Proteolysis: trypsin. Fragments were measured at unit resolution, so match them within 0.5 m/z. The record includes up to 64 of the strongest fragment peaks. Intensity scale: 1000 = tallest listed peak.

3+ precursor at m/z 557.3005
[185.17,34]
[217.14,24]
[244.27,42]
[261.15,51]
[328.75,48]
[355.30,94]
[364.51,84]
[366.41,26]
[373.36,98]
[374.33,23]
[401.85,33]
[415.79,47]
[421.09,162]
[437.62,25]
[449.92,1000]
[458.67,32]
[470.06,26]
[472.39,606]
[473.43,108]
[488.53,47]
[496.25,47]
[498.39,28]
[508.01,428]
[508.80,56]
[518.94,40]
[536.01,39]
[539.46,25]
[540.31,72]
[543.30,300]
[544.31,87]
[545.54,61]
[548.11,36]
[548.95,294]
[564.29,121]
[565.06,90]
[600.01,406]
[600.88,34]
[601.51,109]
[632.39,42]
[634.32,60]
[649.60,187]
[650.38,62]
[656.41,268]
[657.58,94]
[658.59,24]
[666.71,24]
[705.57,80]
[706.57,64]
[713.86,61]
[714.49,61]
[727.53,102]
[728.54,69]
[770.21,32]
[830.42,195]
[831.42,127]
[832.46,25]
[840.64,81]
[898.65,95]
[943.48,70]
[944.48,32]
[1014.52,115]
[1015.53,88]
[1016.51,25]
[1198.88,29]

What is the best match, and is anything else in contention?
MEFPEPVIALAVEPK
Estimated confidence: 99%
Also possible: none

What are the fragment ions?
244.27 -> y2+, 373.36 -> y3+, 472.39 -> y4+, 543.30 -> y5+, 656.41 -> y6+, 328.75 -> y6++, 727.53 -> y7+, 364.51 -> y7++, 840.64 -> y8+, 421.09 -> y8++, 518.94 -> y10++, 770.21 -> y14++, 261.15 -> b2+, 634.32 -> b5+, 830.42 -> b7+, 415.79 -> b7++, 943.48 -> b8+, 1014.52 -> b9+, 508.01 -> b9++, 564.29 -> b10++, 600.01 -> b11++, 649.60 -> b12++, 713.86 -> b13++, 355.30 -> y3-H2O+ or y7-H2O++, 374.33 -> y3+ 13C, 473.43 -> y4+ 13C, 544.31 -> y5+ 13C, 657.58 -> y6+ 13C, 831.42 -> b7+ 13C, 944.48 -> b8+ 13C, 1015.53 -> b9+ 13C

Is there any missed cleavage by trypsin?
None present.

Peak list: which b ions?
b2, b5, b7, b8, b9, b10, b11, b12 and b13.

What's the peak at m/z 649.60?
Peak m/z 649.60 -> b12++: the first 12 residues (MEFPEPVIALAV), charge 2+.